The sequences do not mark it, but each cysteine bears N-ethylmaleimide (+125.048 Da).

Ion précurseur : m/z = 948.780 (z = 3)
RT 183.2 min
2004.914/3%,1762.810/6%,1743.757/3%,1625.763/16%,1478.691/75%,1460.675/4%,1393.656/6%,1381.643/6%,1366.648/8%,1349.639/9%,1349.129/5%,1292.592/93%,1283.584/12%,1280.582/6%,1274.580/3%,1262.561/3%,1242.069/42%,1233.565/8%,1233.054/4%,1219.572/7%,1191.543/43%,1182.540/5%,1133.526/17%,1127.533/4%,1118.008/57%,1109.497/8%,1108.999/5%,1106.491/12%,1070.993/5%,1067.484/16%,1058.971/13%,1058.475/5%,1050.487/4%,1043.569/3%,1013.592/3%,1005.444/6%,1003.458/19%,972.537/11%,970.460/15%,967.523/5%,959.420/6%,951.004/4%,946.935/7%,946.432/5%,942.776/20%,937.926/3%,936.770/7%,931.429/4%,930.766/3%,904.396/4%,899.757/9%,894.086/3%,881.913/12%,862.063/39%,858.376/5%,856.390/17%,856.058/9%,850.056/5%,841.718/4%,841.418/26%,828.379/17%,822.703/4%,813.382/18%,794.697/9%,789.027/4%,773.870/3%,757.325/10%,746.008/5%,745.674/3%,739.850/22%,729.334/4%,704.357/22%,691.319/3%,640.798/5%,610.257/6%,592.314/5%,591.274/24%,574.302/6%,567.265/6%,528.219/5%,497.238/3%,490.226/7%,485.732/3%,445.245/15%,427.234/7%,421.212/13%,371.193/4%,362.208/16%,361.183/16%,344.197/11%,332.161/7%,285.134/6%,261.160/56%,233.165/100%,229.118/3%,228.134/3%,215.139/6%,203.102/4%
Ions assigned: [(361.183, "y3"), (490.226, "y4"), (591.274, "y5"), (704.357, "y6"), (841.418, "y7"), (421.212, "y7^2"), (970.460, "y8"), (485.732, "y8^2"), (1133.526, "y9"), (567.265, "y9^2"), (1280.582, "y10"), (640.798, "y10^2"), (1381.643, "y11"), (691.319, "y11^2"), (1478.691, "y12"), (739.850, "y12^2"), (1625.763, "y13"), (813.382, "y13^2"), (1762.810, "y14"), (881.913, "y14^2"), (946.432, "y15^2"), (1003.458, "y16^2"), (1067.484, "y17^2"), (1118.008, "y18^2"), (1191.543, "y19^2"), (1242.069, "y20^2"), (828.379, "y20^3"), (1292.592, "y21^2"), (862.063, "y21^3"), (1349.129, "y22^2"), (899.757, "y22^3"), (261.160, "b2"), (362.208, "b3"), (1219.572, "b10"), (1366.648, "b11"), (1070.993, "b17^2"), (1127.533, "b18^2"), (1460.675, "y12-H2O"), (1058.475, "y17-H2O^2"), (1058.971, "y17-NH3^2"), (1108.999, "y18-H2O^2"), (1109.497, "y18-NH3^2"), (1182.540, "y19-H2O^2"), (1233.054, "y20-H2O^2"), (1283.584, "y21-H2O^2"), (344.197, "b3-H2O"), (445.245, "b4-H2O"), (592.314, "b5-H2O"), (773.870, "b13-H2O^2"), (1233.565, "b20-H2O^2"), (233.165, "a2"), (942.776, "precursor-H2O^3"), (203.102, "int TT"), (215.139, "int LT"), (285.134, "int HF"), (528.219, "int NEHF"), (946.935, "y15^2 isotope"), (1349.639, "y22^2 isotope")]
Best match: FLTTFTQNEHFPTFYEHLTEGER
Match probability: 99%
PTMs: none
Formula: C131H182N32O40
Backbone bonds with an ion: 20 of 22
Source protein: Importin-9 (Ipo9, Q9VGP4)
Protein's organism: Drosophila melanogaster
Precursor neutral mass: 2843.318 Da
Residues the ladder does not order: G21-R23

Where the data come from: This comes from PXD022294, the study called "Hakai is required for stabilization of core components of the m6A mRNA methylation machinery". Organism of origin: Drosophila melanogaster. Conditions of this sample: strain: S2R+; material: cells; genotype: control knockdown (lacZ dsRNA). Protein digestion was performed with trypsin. Instrument: Q Exactive Plus, HCD.